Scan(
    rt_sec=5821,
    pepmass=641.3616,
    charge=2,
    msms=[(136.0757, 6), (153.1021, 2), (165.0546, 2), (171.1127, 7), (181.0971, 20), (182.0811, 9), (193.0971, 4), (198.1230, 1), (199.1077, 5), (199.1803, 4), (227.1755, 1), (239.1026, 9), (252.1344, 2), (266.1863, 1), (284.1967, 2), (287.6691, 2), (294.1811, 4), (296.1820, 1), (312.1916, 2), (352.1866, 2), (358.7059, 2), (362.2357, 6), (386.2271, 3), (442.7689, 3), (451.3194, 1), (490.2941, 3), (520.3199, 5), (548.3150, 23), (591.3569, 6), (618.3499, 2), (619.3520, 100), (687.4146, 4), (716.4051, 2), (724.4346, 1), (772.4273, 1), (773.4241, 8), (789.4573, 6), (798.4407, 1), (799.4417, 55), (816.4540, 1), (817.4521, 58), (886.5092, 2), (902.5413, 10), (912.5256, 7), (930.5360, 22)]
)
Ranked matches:
- [+304.2071]-GWAPTLIGY	0.99
PTMs: a TMTpro tag on the N-terminus
Formula: C56[13C]7H93N11[15N]2O15
Calculated mass: 1280.7090 Da
Error: -0.2 ppm
Share of listed intensity explained: 89%
Backbone bonds with an ion: 8 of 8
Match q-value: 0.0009
Taxon: Rattus norvegicus
Stretches of unproven order: none
Peak labels: {"immonium Y": 136.08, "internal IG": 171.11, "internal PT-H2O": 181.10, "y1": 182.08, "internal PT": 199.11, "internal LI-CO": 199.18, "internal LI": 227.18, "y2": 239.10, "internal LIG": 284.20, "internal PTL-H2O": 294.18, "internal PTL": 312.19, "y3": 352.19, "b1": 362.24, "a2": 520.32, "b2": 548.32, "a3": 591.36, "b3": 619.35, "b4": 716.41, "a5": 789.46, "b5-H2O": 799.44, "b5": 817.45, "a6": 902.54, "b6-H2O": 912.53, "b6": 930.54}

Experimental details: Taxonomy: Rattus norvegicus. Recorded for this sample: material: hippocampus; time: aged (70 weeks old at start); tmt mix: ethanol gavage and water gavage rats; fraction: 14. The sample was digested using trypsin. Data acquired on Q Exactive HF.